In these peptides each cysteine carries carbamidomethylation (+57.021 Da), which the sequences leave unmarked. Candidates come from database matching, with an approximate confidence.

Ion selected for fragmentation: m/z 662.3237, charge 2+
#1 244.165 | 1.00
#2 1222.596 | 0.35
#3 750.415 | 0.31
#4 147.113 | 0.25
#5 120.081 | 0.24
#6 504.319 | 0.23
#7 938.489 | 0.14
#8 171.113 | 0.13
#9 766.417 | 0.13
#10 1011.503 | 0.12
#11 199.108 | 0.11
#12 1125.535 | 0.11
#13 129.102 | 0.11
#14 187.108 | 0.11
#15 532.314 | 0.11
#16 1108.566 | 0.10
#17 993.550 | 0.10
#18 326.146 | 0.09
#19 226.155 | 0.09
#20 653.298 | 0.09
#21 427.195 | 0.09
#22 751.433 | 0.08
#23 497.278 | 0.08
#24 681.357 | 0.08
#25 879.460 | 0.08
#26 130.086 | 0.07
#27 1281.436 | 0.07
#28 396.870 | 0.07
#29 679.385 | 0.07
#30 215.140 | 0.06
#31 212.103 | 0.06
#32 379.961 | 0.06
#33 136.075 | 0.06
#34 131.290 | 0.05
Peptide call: TPNNMFDFLPK
Estimated probability: 99%
Could also be: -
Chemical formula: C61H90N14O17S
Calculated mass: 1322.6329 Da
Error: -0.0 ppm
Intensity explained: 65%
Cleavages seen: 8 of 10
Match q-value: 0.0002
Protein: Cytokine receptor (LOC113492128, A0A7E5VAE2)
Taxon: Trichoplusia ni
Observed mass: 1322.633 Da
Residues whose order the peaks leave open: F6-D7, F8-L9
Fragment matches: imm F at 120.08 | y(1)-H2O at 129.10 | y(1)-NH3 at 130.09 | y(1) at 147.11 | a(2) at 171.11 | b(2) at 199.11 | int(PN) at 212.10 | y(2)-H2O at 226.16 | y(2) at 244.17 | int(PNN) at 326.15 | b(4) at 427.20 | y(4) at 504.32 | y(6) at 766.42 | y(8) at 1011.50 | y(9) at 1125.54 | y(10) at 1222.60

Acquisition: Species listed for the study: Spodoptera frugiperda and Trichoplusia ni. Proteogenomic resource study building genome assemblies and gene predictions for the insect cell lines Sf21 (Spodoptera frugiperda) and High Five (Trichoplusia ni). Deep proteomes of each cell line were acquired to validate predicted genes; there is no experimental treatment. Sample conditions: strain: High Five; material: cells; extract: tryptic peptides, high pH reversed-phase prefractionated; method: MaxQuant Andromeda peak list, HCD FTMS. Protein digestion was performed with trypsin. Multiply charged fragments may be listed at their singly charged m/z, since the data were charge-deconvoluted.